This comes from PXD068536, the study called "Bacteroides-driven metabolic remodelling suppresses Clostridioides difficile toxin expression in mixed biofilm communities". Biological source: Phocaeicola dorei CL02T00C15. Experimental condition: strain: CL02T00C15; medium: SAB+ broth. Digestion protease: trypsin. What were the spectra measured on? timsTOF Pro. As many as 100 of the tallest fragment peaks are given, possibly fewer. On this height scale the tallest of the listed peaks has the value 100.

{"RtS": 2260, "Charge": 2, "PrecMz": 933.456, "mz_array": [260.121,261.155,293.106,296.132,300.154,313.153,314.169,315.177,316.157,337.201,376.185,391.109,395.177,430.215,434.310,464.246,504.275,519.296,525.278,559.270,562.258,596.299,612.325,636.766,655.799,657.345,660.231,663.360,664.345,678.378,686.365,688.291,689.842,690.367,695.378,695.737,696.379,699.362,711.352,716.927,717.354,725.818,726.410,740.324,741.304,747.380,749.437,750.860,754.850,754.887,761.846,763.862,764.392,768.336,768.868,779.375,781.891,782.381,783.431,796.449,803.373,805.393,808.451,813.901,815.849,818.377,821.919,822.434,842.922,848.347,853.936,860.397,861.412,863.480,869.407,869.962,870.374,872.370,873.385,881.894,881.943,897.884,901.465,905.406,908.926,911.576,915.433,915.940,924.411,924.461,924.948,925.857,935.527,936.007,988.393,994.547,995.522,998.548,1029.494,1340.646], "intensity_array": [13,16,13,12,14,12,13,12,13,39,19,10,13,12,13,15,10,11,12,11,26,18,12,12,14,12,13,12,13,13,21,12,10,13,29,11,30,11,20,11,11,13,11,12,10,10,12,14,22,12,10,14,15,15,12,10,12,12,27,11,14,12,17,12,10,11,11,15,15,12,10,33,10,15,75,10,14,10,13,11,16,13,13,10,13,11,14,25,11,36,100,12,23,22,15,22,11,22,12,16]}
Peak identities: 261.155 y2 +NK | 376.185 y3 +D | 872.370 y7 | 869.407 y16++ | 337.201 b3 +KHA | 525.278 b5 +ST | 695.378 b7 +AV | 808.451 b8 +I | 994.547 b10 +AD | 803.373 b15++ | 860.397 b16++ +N | 924.461 prec-H2O++ | 924.948 prec-NH3++ | 300.154 internal IAD
Sequences that fit:
1. KHASTAVIADYFDADNK, probability 0.99
Modifications: none
Theoretical neutral mass: 1864.8955 Da
Share of listed intensity explained: 27%
Backbone bonds with an ion: 9 of 16
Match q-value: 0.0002
From protein: Phosphoglycerate kinase (pgk, A0A5C6LCX4)